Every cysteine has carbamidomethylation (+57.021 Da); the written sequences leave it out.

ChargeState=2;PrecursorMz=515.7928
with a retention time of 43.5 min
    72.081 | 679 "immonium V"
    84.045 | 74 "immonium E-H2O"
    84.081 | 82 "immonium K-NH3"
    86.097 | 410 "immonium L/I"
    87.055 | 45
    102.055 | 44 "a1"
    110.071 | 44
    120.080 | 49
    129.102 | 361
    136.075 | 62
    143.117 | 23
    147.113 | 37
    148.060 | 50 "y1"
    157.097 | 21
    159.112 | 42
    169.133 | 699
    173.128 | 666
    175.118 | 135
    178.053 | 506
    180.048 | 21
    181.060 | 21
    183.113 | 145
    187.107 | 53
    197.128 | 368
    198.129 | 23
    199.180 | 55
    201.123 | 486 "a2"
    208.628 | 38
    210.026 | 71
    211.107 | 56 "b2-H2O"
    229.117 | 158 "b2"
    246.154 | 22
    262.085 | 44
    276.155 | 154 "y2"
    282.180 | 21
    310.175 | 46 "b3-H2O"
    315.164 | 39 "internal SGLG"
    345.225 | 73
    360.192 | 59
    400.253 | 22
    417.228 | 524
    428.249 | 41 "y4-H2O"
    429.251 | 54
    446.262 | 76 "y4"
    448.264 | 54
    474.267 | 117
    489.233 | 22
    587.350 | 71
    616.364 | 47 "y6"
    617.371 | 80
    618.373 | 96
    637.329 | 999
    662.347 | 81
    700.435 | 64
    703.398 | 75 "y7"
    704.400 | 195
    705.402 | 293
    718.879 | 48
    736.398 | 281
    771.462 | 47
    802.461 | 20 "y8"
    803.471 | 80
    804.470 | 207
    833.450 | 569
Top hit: EVVSGLGLKE
Match probability: 85%
Next best: something else (prob. 15%)
PTMs: none
Elemental formula: C45H79N11O16
Calculated mass: 1029.5706 Da
Error: +0.4 ppm
Explained intensity: 25%
Bonds covered: 6 of 9
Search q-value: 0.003
Species: Amycolatopsis mediterranei
Precursor neutral mass: 1029.571 Da

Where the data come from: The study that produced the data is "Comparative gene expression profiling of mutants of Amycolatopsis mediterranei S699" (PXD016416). The biological material was derived from Amycolatopsis mediterranei S699. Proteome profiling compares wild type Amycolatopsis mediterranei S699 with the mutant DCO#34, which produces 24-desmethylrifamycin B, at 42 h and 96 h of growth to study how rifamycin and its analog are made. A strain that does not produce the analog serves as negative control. Recorded for this sample: material: cells. The protease used was trypsin. Spectrometer: Q Exactive.